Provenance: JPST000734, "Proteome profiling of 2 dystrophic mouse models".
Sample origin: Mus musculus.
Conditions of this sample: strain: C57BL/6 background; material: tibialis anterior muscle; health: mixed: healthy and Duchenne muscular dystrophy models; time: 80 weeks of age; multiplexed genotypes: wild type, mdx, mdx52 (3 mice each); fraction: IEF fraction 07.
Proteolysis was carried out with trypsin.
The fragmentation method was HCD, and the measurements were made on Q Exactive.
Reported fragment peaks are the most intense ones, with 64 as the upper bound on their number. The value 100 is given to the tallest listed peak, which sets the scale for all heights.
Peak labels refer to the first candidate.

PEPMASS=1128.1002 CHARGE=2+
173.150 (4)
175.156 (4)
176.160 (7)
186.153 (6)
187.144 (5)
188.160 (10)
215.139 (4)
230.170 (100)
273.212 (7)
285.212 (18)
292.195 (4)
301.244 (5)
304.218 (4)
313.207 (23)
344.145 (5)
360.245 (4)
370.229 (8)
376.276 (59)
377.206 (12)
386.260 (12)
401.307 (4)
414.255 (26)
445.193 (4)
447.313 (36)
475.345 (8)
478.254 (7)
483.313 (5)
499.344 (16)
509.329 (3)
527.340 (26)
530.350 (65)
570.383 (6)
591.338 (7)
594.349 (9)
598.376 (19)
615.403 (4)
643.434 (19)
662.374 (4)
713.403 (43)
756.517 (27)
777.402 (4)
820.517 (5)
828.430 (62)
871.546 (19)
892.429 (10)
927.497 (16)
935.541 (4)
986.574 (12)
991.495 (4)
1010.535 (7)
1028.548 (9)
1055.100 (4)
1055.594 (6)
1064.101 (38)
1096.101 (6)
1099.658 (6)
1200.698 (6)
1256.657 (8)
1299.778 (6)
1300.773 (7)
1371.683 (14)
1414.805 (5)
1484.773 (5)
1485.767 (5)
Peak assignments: intact tag (230.170), y3-CH4SO (530.350), b6-CH4SO (828.430), y1 (376.276), b5-CH4SO (713.403), y2 (447.313), y5-CH4SO (756.517), b3-CH4SO (527.340), b2-CH4SO (414.255), b4-CH4SO (598.376), y4-CH4SO (643.434), y6-CH4SO (871.546), b7-CH4SO (927.497), b11-CH4SO (1371.683), b1 (377.206), y7-CH4SO (986.574), b6 (892.429), y3 (594.349), b8-CH4SO (1028.548), b10-CH4SO (1256.657), b2 (478.254), b3 (591.338), y10-CH4SO iso1 (1300.773), y10-CH4SO (1299.778), y9-CH4SO (1200.698), y8-CH4SO (1099.658), p-CH4SO++ (1096.101), b12-CH4SO iso1 (1485.767), y11-CH4SO (1414.805), y5 (820.517), b12-CH4SO (1484.773), b4 (662.374), b7 (991.495), b5 (777.402), y6 (935.541)
Peptide candidates: {"[TMT6plex]-M[Oxidation]TLADDVTLDDLIM[Oxidation]AK[TMT6plex]": 0.99}
Modified residues: a TMT 6/10/11-plex tag on the N-terminus, oxidation on M1, oxidation on M14 and a TMT 6/10/11-plex tag on K16
Calculated mass: 2254.1842 Da
Precursor mass error: +0.7 ppm
Bond coverage: 12 of 15
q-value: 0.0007
Taxon: Mus musculus
Precursor neutral mass: 2254.186 Da